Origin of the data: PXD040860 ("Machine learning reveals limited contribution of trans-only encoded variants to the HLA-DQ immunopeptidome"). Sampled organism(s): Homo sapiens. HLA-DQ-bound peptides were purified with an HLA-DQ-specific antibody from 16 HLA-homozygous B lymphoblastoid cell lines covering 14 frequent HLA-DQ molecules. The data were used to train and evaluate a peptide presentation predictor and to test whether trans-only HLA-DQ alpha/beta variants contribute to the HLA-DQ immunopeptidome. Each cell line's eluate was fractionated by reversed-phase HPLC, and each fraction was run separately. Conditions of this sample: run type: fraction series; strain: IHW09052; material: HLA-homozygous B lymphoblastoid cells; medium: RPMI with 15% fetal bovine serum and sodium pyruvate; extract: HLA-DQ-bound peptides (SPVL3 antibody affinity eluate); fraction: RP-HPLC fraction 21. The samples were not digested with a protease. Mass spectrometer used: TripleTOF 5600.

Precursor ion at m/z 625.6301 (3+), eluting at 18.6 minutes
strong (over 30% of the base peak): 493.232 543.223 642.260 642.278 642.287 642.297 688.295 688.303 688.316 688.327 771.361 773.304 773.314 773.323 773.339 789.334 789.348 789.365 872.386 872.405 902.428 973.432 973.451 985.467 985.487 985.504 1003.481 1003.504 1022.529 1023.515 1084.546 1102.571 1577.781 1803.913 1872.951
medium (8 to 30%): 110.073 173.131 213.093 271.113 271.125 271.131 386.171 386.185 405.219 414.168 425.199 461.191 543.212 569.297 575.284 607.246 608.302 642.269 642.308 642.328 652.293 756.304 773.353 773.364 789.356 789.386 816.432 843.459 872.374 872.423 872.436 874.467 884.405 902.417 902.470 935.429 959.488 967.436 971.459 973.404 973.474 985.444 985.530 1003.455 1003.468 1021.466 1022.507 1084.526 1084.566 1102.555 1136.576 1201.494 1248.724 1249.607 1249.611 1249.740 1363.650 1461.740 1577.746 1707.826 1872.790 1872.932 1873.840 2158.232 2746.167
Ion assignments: 773.323 y7, 688.303 b6, 1003.481 b9, 1084.546 b10-18, 902.428 b8, 985.487 b9-18, 872.386 y8, 642.287 y6, 973.432 y9, 493.232 b9-18(2+), 1102.555 b10, 872.423 y16(2+), 271.125 b2-17, 213.093 y2, 543.212 y5, 110.073 H immonium, 608.302 b11-18(2+), 756.304 y7-17, 414.168 y4, 386.171 b7-18(2+), 789.356 b7
Peptide call: MRPSTDTITVMVENSHG (0.99)
PTMs: none
Calculated mass: 1873.8662 Da
Intensity explained: 24%
Precursor neutral mass: 1873.868 Da
Order not shown by the fragments: R2-D6, N14-S15, H16-G17